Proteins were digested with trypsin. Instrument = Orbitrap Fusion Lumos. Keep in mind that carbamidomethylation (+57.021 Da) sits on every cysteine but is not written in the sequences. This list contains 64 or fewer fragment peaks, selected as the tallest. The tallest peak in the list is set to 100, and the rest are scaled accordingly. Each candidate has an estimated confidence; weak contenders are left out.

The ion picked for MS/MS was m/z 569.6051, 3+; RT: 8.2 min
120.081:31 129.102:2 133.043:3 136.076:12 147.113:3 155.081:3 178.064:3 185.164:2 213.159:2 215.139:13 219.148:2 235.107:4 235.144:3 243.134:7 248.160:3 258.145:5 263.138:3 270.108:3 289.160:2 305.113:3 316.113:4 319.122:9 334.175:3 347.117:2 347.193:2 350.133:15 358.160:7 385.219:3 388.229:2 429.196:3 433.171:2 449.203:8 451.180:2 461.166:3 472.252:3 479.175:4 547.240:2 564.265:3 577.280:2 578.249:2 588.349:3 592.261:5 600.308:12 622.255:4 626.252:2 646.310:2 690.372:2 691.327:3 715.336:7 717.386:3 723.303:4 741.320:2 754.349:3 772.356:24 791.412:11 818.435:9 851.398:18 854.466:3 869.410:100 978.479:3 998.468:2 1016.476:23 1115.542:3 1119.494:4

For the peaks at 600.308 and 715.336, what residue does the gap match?
Gap 115.028: aspartate (D), residue mass 115.027.

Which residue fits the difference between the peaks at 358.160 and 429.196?
The interval measures 71.036 and matches alanine (A), residue mass 71.037.

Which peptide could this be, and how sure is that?
LEDAYVFPGDGASHTK
Probability: 99%

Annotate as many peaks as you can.
120.081 [immonium F] | 129.102 [y(1)-H2O] | 136.076 [immonium Y] | 147.113 [y(1)] | 155.081 [int. PG] | 215.139 [a(2)] | 235.107 [int. AY] | 235.144 [int. YV-CO] | 243.134 [b(2)] | 248.160 [y(2)] | 263.138 [int. YV] | 270.108 [int. PGD] | 316.113 [int. EDA] | 334.175 [int. AYV] | 350.133 [int. DAY] | 358.160 [b(3)] | 385.219 [y(3)] | 429.196 [b(4)] | 449.203 [int. DAYV] | 472.252 [y(4)] | 479.175 [int. EDAY] | 564.265 [a(5)] | 592.261 [b(5)] | 600.308 [y(6)] | 691.327 [b(6)] | 715.336 [y(7)] | 754.349 [y(8)-H2O] | 772.356 [y(8)] | 851.398 [y(9)-H2O] | 869.410 [y(9)] | 998.468 [y(10)-H2O] | 1016.476 [y(10)] | 1115.542 [y(11)]

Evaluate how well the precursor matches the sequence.
Referenced to the computed m/z of 569.6055, the error is -0.8 ppm.

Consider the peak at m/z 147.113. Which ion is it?
Identity of m/z 147.113: y(1) - the last residue (K), charge 1+.

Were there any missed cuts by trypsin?
Count: 0.

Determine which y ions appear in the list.
y1, y2, y3, y4, y6, y7, y8, y9, y10 and y11.